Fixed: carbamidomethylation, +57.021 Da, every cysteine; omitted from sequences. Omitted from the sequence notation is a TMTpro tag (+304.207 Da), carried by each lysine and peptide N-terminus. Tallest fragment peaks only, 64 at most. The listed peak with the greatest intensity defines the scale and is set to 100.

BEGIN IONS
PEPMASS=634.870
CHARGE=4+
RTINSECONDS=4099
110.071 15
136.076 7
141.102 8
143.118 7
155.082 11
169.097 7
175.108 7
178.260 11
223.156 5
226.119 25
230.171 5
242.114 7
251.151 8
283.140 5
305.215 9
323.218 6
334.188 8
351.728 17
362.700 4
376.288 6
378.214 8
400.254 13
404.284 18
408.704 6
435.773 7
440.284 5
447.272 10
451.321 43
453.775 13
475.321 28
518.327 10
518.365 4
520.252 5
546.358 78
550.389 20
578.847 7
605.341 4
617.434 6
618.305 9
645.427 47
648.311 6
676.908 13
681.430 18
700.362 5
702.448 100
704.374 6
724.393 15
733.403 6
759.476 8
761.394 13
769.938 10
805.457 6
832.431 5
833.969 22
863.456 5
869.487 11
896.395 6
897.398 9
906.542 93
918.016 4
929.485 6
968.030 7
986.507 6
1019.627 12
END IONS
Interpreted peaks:
b5 702.448
y5 906.542
b3 546.358
b4 645.427
y1 451.321
b2 475.321
int(PQ) 226.119
y13^2+ 833.969
y2 550.389
y3 681.430
b1 404.284
immonium H 110.071
y9^2+ 676.908
y5^2+ 453.775
y6 1019.627
int(GP) 155.082
y14^2+ 869.487
y11^2+ 769.938
int(PVHL) 447.272
tag ion 305.215
int(PVH) 334.188
int(PA-CO) 141.102
int(HL) 251.151
int(PA) 169.097
y7^2+ 578.847
y12^2+ 805.457
a1 376.288
a4 617.434
int(GPAG) 283.140
int(HL-CO) 223.156
y15^2+ 918.016
a3 518.365
Top candidate: VAAVGPAGAGEPVHLPQMVK
P(correct): 0.99
Calculated mass: 2535.4492 Da; Matched intensity: 74%; From protein: Obscurin (Obscn, A2AAJ9); Residues: 5542-5561; Organism: Mus musculus; Residues whose order the peaks leave open: G10-E11, P12-V13, P16-Q17

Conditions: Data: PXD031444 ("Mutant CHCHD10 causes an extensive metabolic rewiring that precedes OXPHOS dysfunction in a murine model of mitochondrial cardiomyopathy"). Species of origin: Mus musculus. Conditions of this sample: material: heart. The protease here was trypsin. Acquisition: HCD on Orbitrap Fusion Lumos.